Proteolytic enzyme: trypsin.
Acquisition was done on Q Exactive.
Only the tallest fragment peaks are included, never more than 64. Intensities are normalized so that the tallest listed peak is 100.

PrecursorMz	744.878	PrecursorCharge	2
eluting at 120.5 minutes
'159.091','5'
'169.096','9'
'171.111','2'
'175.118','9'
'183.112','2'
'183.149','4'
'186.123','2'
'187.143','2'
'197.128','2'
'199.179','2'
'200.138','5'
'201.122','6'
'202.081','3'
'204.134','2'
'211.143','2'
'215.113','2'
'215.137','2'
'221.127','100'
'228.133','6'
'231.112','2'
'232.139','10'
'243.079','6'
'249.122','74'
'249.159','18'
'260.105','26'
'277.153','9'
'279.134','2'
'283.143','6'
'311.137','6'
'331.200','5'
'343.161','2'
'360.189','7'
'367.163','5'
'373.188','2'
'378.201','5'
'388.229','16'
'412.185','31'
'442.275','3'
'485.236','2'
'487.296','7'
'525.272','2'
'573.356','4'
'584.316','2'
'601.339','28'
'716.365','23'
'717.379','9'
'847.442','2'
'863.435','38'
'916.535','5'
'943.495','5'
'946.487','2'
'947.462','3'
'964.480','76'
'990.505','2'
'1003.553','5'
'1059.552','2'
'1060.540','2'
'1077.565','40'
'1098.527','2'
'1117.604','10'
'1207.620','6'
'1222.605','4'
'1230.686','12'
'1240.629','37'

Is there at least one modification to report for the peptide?
Negative.

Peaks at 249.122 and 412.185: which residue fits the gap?
Measured gap 163.063 versus residue mass 163.063: a match to tyrosine (Y).

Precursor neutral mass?
1487.741 Da, found by subtracting 1.00728 from the m/z and multiplying the difference by 2.

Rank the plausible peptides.
* TFYLTFDNVGVGR - 0.99

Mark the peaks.
- 221.13: a2
- 964.48: y9
- 249.12: b2
- 1077.57: y10
- 863.44: y8
- 1240.63: y11
- 412.19: b3
- 601.34: y6
- 716.37: y7
- 249.16: internal YL-CO
- 388.23: y4
- 232.14: y2
- 175.12: y1
- 277.15: internal YL
- 487.30: y5
- 360.19: internal YLT-H2O
- 311.14: internal FY
- 283.14: internal FY-CO
- 378.20: internal YLT
- 947.46: y9-NH3
- 1059.55: y10-H2O
- 197.13: internal LT-H2O
- 215.11: y2-NH3
- 215.14: internal LT
- 231.11: b2-H2O
- 1060.54: y10-NH3
- 187.14: internal LT-CO
- 584.32: y6-NH3
- 525.27: b4

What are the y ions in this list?
y1, y2, y4, y5, y6, y7, y8, y9, y10 and y11.

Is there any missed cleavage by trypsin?
None present.

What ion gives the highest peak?
The ion a2 accounts for m/z 221.127: the first 2 residues (TF), charge 1+, minus CO.

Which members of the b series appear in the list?
b2, b3 and b4.